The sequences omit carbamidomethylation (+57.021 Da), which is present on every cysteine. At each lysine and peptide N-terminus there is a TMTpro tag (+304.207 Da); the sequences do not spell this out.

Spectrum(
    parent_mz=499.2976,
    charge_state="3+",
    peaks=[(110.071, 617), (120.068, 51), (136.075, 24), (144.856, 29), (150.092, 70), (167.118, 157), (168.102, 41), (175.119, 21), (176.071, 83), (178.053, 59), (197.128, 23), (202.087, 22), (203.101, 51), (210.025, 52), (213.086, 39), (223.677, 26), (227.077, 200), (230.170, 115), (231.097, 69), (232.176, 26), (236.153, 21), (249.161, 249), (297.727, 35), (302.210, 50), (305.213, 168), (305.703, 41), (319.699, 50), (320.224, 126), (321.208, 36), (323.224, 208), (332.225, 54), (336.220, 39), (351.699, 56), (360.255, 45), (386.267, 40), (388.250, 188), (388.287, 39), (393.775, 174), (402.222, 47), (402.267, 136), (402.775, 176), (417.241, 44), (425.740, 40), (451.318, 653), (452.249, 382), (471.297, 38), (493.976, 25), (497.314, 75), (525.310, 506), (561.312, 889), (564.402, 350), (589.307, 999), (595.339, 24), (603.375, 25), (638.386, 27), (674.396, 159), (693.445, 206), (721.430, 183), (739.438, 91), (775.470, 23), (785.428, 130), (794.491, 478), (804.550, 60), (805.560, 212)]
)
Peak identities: 589.307 -> b2 | 561.312 -> a2 | 451.318 -> y1 | 110.071 -> imm H | 525.310 -> b2-CH4SO | 794.491 -> y4 | 452.249 -> b1 | 564.402 -> y2 | 693.445 -> y3 | 305.213 -> intact tag | 674.396 -> a3 | 785.428 -> b4-H2O | 739.438 -> b4-CH4SO | 231.097 -> internal TE | 351.699 -> b3^2+ | 203.101 -> internal TE-CO | 402.222 -> b4^2+ | 213.086 -> internal TE-H2O
First choice: M(ox)HLTELK
Match confidence: very strong
Matched intensity: 63%
Cleavages seen: 6 of 6
Observed mass: 1494.871 Da

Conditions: Enzyme used for proteolysis: trypsin. The peptides were measured on Orbitrap Exploris 480. The software merged each recognised isotope cluster into one peak at charge 1.